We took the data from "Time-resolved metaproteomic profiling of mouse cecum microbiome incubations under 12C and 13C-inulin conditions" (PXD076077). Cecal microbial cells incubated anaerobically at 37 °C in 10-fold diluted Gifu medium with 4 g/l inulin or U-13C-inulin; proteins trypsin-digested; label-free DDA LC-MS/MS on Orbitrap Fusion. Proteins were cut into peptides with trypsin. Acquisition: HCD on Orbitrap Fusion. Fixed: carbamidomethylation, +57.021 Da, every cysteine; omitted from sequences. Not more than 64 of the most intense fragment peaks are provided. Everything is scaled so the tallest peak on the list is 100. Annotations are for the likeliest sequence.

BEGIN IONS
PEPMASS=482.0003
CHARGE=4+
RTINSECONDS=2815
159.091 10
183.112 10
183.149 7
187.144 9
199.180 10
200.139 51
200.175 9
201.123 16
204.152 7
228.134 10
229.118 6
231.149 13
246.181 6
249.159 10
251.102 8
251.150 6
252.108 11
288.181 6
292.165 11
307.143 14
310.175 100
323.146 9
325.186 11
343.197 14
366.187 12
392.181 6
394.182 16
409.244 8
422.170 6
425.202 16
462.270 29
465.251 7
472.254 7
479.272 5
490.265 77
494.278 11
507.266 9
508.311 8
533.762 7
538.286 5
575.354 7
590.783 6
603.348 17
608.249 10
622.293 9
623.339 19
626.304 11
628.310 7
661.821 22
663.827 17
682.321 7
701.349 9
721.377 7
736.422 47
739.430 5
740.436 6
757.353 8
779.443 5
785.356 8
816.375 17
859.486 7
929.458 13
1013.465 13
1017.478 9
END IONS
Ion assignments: 200.175 a_2, 292.165 y_2-H2O, 310.175 y_2, 323.146 internal-ANH, 325.186 b_3-H2O, 343.197 b_3, 392.181 internal-IDY, 394.182 internal-AANH, 425.202 y_3, 462.270 a_4, 472.254 b_4-H2O, 490.265 b_4, 533.762 y_8 2+, 538.286 y_4, 575.354 a_5, 590.783 y_9 2+, 603.348 b_5, 626.304 y_10 2+, 661.821 y_11 2+, 701.349 y_5, 816.375 y_6, 929.458 y_7
Putative peptide: KVDFIAANHIDYIDYK (0.99)
Modifications: none; Molecular formula: C90H133N21O26; Precursor mass error: -0.5 ppm; Matched intensity: 48%; Bond coverage: 12 of 15; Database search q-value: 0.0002; Precursor neutral mass: 1923.972 Da; Residues whose order the peaks leave open: K1-D3, Y15-K16